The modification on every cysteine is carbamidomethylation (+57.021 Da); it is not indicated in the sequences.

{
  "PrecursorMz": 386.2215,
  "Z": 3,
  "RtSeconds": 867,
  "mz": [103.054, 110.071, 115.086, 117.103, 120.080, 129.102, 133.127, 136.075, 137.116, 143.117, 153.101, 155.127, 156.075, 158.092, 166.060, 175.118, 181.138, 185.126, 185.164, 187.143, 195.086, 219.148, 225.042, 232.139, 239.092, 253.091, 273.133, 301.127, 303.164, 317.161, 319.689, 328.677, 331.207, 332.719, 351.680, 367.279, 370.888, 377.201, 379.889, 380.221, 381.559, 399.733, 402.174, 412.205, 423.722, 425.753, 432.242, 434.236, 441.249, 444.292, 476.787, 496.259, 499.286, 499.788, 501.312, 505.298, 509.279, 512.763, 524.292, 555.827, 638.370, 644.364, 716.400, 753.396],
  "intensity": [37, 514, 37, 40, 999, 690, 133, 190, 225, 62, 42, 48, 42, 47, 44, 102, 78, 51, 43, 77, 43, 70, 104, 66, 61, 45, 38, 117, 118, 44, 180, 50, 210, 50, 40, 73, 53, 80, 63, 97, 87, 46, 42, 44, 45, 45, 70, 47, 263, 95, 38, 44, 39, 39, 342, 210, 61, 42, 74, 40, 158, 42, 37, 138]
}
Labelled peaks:
175.12 → y1 +R
232.14 → y2 +G
331.21 → y3 +V
444.29 → y4 +L
501.31 → y5 +G
638.37 → y6 +H
319.69 → y6^2+
753.40 → y7 +D
377.20 → y7^2+
441.25 → y8^2+ +K
505.30 → y9^2+ +K
328.68 → b5^2+
158.09 → y1-17
432.24 → y8-18^2+
380.22 → prec-18^3+
195.09 → internal-HG
253.09 → internal-DH
509.28 → internal-KKDH
110.07 → imm(H)
120.08 → imm(F)
Putative IDs:
1) FKKDHGLVGR: 0.99
Formula: C52H85N17O13
Precursor error: -7.4 ppm
Explained intensity: 52%
Protein: Interferon regulatory factor 2-binding protein 1 (IRF2BP1, Q8IU81)
Location: 246-255
Protein's organism: Homo sapiens
Observed mass: 1155.643 Da

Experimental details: The sample was sourced from Homo sapiens. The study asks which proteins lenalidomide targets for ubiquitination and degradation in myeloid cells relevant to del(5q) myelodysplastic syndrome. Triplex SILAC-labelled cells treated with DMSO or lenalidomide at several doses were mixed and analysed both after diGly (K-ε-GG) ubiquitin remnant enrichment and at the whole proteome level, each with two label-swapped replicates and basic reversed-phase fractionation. Recorded for this sample: extract: whole proteome; method: triplex SILAC (light/medium/heavy), basic reversed-phase fractionation, Q Exactive; silac mix: light lenalidomide 1 uM, medium lenalidomide 10 uM, heavy DMSO; fraction: 22. Digestion: trypsin. The peptide ions were fragmented by HCD.